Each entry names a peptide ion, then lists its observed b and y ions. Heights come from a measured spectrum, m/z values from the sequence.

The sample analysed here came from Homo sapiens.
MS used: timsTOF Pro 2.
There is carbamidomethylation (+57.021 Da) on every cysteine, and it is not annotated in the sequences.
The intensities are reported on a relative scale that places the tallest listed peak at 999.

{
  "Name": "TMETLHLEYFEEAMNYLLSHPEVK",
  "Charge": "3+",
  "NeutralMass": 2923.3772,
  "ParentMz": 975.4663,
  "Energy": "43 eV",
  "m_z": [362.138, 375.224, 463.186, 472.277, 543.303, 600.325, 609.336, 665.845, 696.367, 697.818, 701.363, 713.329, 809.452, 826.413, 922.536, 955.455, 1001.932, 1049.993, 1085.599, 1199.642, 1330.682, 1389.643, 1394.630],
  "intensity": [276, 618, 513, 447, 486, 657, 841, 539, 131, 999, 368, 158, 276, 131, 289, 933, 565, 342, 131, 158, 131, 315, 302],
  "label": ["b(3)+", "y(3)+", "b(4)+", "y(4)+", "y(9)++", "y(10)++", "y(5)+", "y(11)++", "y(6)+", "b(11)++", "y(12)++", "b(6)+", "y(7)+", "b(7)+", "y(8)+", "b(8)+", "b(16)++", "y(17)++", "y(9)+", "y(10)+", "y(11)+", "b(23)++", "b(11)+"]
}

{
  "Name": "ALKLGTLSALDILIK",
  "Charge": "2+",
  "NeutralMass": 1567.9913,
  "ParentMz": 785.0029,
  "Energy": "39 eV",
  "m_z": [313.223, 426.307, 483.329, 486.365, 584.377, 697.461, 785.513, 872.545, 1086.677, 1143.698, 1196.725, 1256.782],
  "intensity": [637, 624, 375, 287, 162, 612, 999, 400, 150, 462, 437, 537],
  "label": ["b(3)+", "b(4)+", "b(5)+", "y(4)+", "b(6)+", "b(7)+", "y(7)+", "y(8)+", "y(10)+", "y(11)+", "b(12)+", "y(12)+"]
}

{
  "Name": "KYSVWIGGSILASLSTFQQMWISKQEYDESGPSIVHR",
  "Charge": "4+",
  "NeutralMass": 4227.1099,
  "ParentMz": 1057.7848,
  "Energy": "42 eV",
  "m_z": [292.166, 312.178, 354.711, 383.222, 411.246, 426.738, 478.266, 489.756, 491.259, 524.330, 548.773, 602.840, 630.304, 638.358, 664.345, 681.874, 708.415, 765.437, 777.429, 781.932, 822.902, 834.451, 852.469, 866.418, 922.961, 970.020, 978.504, 981.511, 1016.000, 1081.520, 1091.588, 1096.538, 1099.569, 1145.550, 1192.609, 1204.672, 1209.579, 1259.601, 1275.710, 1283.113, 1292.667, 1333.637, 1362.742, 1377.153, 1420.744, 1433.695, 1475.826, 1477.211, 1485.265, 1512.730, 1562.858, 1566.797, 1569.272, 1624.310],
  "intensity": [128, 478, 414, 606, 850, 255, 287, 244, 117, 425, 999, 446, 521, 701, 468, 425, 957, 436, 106, 617, 255, 244, 776, 266, 106, 542, 244, 383, 606, 117, 255, 117, 542, 298, 351, 755, 680, 117, 266, 500, 223, 574, 744, 584, 276, 595, 117, 149, 553, 531, 372, 319, 106, 213],
  "label": ["b(2)+", "y(2)+", "y(6)++", "y(7)++", "y(3)+", "y(8)++", "b(4)+", "b(9)++", "y(9)++", "y(4)+", "y(10)++", "b(11)++", "y(11)++", "b(12)++", "b(5)+", "b(13)++", "y(6)+", "y(7)+", "b(6)+", "b(15)++", "y(14)++", "b(7)+", "y(8)+", "y(15)++", "y(16)++", "b(18)++", "b(9)+", "y(9)+", "y(17)++", "y(18)++", "b(10)+", "y(10)+", "b(20)++", "y(19)++", "b(21)++", "b(11)+", "y(20)++", "y(11)+", "b(12)+", "y(21)++", "b(23)++", "y(22)++", "b(13)+", "y(23)++", "b(25)++", "y(24)++", "b(14)+", "y(25)++", "b(26)++", "y(26)++", "b(15)+", "b(27)++", "y(27)++", "b(28)++"]
}

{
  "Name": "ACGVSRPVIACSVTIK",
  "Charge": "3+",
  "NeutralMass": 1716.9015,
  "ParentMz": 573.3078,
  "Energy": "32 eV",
  "m_z": [147.113, 260.197, 361.245, 388.165, 414.213, 460.313, 470.755, 547.345, 631.298, 665.879, 707.376, 715.413, 743.924, 778.413, 891.497, 940.503, 1087.618],
  "intensity": [722, 526, 268, 303, 428, 107, 321, 500, 223, 285, 89, 277, 999, 205, 232, 419, 482],
  "label": ["y(1)+", "y(2)+", "y(3)+", "b(4)+", "b(8)++", "y(4)+", "b(9)++", "y(5)+", "b(6)+", "y(12)++", "y(6)+", "y(13)++", "y(14)++", "y(7)+", "y(8)+", "b(9)+", "y(10)+"]
}

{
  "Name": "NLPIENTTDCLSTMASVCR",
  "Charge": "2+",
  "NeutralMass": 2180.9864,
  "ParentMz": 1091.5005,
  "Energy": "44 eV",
  "m_z": [228.134, 335.150, 434.218, 521.250, 592.287, 681.357, 723.328, 824.375, 911.407, 1184.522, 1271.594, 1299.549, 1400.597, 1501.644, 1590.714, 1615.687, 1661.751],
  "intensity": [180, 672, 999, 442, 672, 622, 377, 901, 819, 180, 393, 704, 197, 410, 508, 475, 410],
  "label": ["b(2)+", "y(2)+", "y(3)+", "y(4)+", "y(5)+", "b(6)+", "y(6)+", "y(7)+", "y(8)+", "y(10)+", "b(11)+", "y(11)+", "y(12)+", "y(13)+", "b(14)+", "y(14)+", "b(15)+"]
}

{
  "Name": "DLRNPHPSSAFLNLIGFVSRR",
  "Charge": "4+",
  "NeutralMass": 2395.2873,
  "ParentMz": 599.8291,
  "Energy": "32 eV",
  "m_z": [332.698, 361.209, 367.191, 385.219, 417.751, 418.252, 499.262, 502.749, 517.320, 531.314, 538.268, 587.856, 596.315, 611.802, 661.391, 664.389, 668.344, 696.909, 721.410, 725.365, 733.374, 740.425, 783.941, 830.427, 832.468, 834.494, 940.494, 947.578, 949.523, 1061.621, 1174.705],
  "intensity": [386, 394, 447, 675, 999, 482, 771, 237, 412, 307, 350, 579, 946, 350, 368, 202, 421, 622, 219, 657, 587, 780, 648, 184, 683, 394, 298, 96, 219, 210, 535],
  "label": ["y(5)++", "y(6)++", "b(6)++", "b(3)+", "y(7)++", "y(3)+", "b(4)+", "b(9)++", "y(4)+", "y(9)++", "b(10)++", "y(10)++", "b(5)+", "b(11)++", "y(11)++", "y(5)+", "b(12)++", "y(12)++", "y(6)+", "b(13)++", "b(6)+", "y(13)++", "y(14)++", "b(7)+", "y(15)++", "y(7)+", "b(17)++", "y(8)+", "y(17)++", "y(9)+", "y(10)+"]
}

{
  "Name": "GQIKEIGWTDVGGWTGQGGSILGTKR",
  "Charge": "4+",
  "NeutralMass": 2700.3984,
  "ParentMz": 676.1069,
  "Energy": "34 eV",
  "m_z": [299.171, 404.262, 444.767, 461.283, 508.796, 537.307, 556.309, 564.788, 574.367, 587.831, 614.322, 669.393, 680.870, 687.451, 709.381, 726.414, 737.892, 764.383, 774.483, 787.426, 831.505, 844.939, 888.526, 912.494, 1016.585, 1073.606, 1128.568, 1174.654, 1227.637, 1258.666],
  "intensity": [196, 470, 225, 793, 215, 999, 235, 108, 744, 979, 490, 401, 392, 529, 490, 646, 441, 304, 411, 274, 519, 441, 813, 607, 215, 460, 98, 225, 245, 206],
  "label": ["b(3)+", "y(3)+", "y(9)++", "y(4)+", "y(10)++", "y(11)++", "b(5)+", "b(10)++", "y(5)+", "y(12)++", "b(11)++", "b(6)+", "y(13)++", "y(6)+", "y(14)++", "b(7)+", "y(15)++", "b(14)++", "y(7)+", "y(16)++", "y(8)+", "y(17)++", "y(9)+", "b(8)+", "y(10)+", "y(11)+", "b(10)+", "y(12)+", "b(11)+", "y(24)++"]
}

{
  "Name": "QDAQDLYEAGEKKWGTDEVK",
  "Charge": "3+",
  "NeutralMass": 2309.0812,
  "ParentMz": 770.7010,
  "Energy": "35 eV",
  "m_z": [244.093, 246.181, 315.130, 375.224, 417.703, 443.188, 481.751, 545.798, 558.215, 591.298, 638.830, 648.320, 671.299, 674.349, 738.852, 738.870, 820.402, 834.399, 876.944, 934.457, 962.494, 998.487, 1032.961, 1034.005, 1090.589, 1091.464, 1091.519, 1219.632, 1220.507, 1276.653, 1639.796],
  "intensity": [624, 697, 905, 677, 104, 489, 677, 603, 531, 114, 146, 281, 302, 593, 260, 999, 364, 593, 677, 635, 104, 281, 343, 104, 500, 448, 323, 104, 333, 427, 666],
  "label": ["b(2)+", "y(2)+", "b(3)+", "y(3)+", "y(7)++", "b(4)+", "y(8)++", "y(9)++", "b(5)+", "y(5)+", "y(11)++", "y(6)+", "b(6)+", "y(12)++", "b(13)++", "y(13)++", "y(14)++", "y(7)+", "y(15)++", "y(16)++", "y(8)+", "y(17)++", "b(18)++", "y(18)++", "y(9)+", "b(10)+", "y(19)++", "y(10)+", "b(11)+", "y(11)+", "y(14)+"]
}

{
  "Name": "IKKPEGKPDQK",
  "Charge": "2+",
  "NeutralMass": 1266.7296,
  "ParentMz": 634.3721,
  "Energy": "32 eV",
  "m_z": [275.171, 370.281, 390.198, 487.251, 672.367, 781.493, 898.463, 993.573, 1026.558],
  "intensity": [260, 290, 300, 999, 320, 110, 549, 480, 430],
  "label": ["y(2)+", "b(3)+", "y(3)+", "y(4)+", "y(6)+", "b(7)+", "y(8)+", "b(9)+", "y(9)+"]
}

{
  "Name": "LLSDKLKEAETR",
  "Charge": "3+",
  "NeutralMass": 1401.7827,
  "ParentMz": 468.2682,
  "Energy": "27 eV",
  "m_z": [276.167, 405.209, 476.246, 487.785, 545.299, 557.329, 588.815, 605.289, 645.357, 733.384, 846.468, 1089.590],
  "intensity": [999, 688, 855, 921, 799, 377, 855, 888, 866, 377, 122, 599],
  "label": ["y(2)+", "y(3)+", "y(4)+", "y(8)++", "y(9)++", "b(5)+", "y(10)++", "y(5)+", "y(11)++", "y(6)+", "y(7)+", "y(9)+"]
}

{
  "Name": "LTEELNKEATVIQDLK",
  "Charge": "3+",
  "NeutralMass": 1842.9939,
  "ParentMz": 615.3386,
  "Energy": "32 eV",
  "m_z": [260.197, 308.687, 375.224, 503.282, 572.832, 616.366, 686.396, 700.351, 715.435, 750.917, 815.438, 816.483, 865.962, 887.520, 957.489, 1016.562, 1129.573, 1144.657, 1258.700],
  "intensity": [94, 603, 462, 565, 377, 999, 659, 198, 104, 452, 207, 226, 424, 603, 113, 226, 104, 94, 443],
  "label": ["y(2)+", "y(5)++", "y(3)+", "y(4)+", "y(10)++", "y(5)+", "y(12)++", "b(6)+", "y(6)+", "y(13)++", "y(14)++", "y(7)+", "y(15)++", "y(8)+", "b(8)+", "y(9)+", "b(10)+", "y(10)+", "y(11)+"]
}

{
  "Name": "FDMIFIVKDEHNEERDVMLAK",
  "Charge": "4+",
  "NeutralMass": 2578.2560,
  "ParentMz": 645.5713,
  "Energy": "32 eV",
  "m_z": [263.103, 507.227, 602.803, 671.333, 735.854, 793.367, 857.415, 906.949, 963.491, 1037.025, 1093.567],
  "intensity": [313, 232, 464, 262, 999, 363, 585, 636, 726, 242, 494],
  "label": ["b(2)+", "b(4)+", "y(10)++", "y(11)++", "y(12)++", "y(13)++", "y(14)++", "y(15)++", "y(16)++", "y(17)++", "y(18)++"]
}